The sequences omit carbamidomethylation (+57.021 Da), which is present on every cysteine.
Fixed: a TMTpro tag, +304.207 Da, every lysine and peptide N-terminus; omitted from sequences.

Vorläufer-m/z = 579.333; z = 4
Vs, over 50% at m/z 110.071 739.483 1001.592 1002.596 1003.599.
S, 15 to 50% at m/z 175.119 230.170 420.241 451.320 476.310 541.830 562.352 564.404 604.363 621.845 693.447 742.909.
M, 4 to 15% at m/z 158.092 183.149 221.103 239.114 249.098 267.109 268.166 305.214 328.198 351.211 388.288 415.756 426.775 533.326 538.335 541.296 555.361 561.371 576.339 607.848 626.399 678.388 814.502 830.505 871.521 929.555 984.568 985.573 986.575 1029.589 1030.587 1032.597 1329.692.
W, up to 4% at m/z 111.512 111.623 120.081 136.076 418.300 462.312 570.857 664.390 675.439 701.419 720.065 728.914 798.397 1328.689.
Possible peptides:
1. DKVMCIEHEIK (0.99)
PTMs: only the fixed ones | Calculated mass: 2313.3006 Da | Stretches of unproven order: none
Marked peaks:
- Imm-H, 110.071
- whole tag, 305.214
- y(4)(2+), 415.756
- b(1), 420.241
- b(2)(2+), 426.775
- y(1), 451.320
- b(3)(2+), 476.310
- b(8)(3+), 541.296
- b(4)(2+), 541.830
- y(2), 564.404
- b(5)(2+), 621.845
- y(3)-H2O, 675.439
- b(6)(2+), 678.388
- y(3), 693.447
- b(7)(2+), 742.909
- y(4), 830.505
Looks chimeric with: DLAPIGIR (2+), giving y(1) 175.119, b(2) 533.326, y(5) 555.361, b(3) 604.363, y(6) 626.399, b(4) 701.419, y(7) 739.483, b(5) 814.502, b(6) 871.521

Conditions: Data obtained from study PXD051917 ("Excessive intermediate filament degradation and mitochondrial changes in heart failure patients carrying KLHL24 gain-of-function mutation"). Species of origin: Homo sapiens. The study asks how a gain-of-function mutation in the ubiquitin ligase adaptor KLHL24 causes heart failure. It compares patient-derived induced pluripotent stem cell cardiomyocytes carrying the mutation with gene-repaired isogenic controls by TMT proteomics, and patient left ventricle tissue with control tissue by label-free proteomics. Protease: trypsin. Mass spectrometer Orbitrap Exploris 480, fragmentation HCD.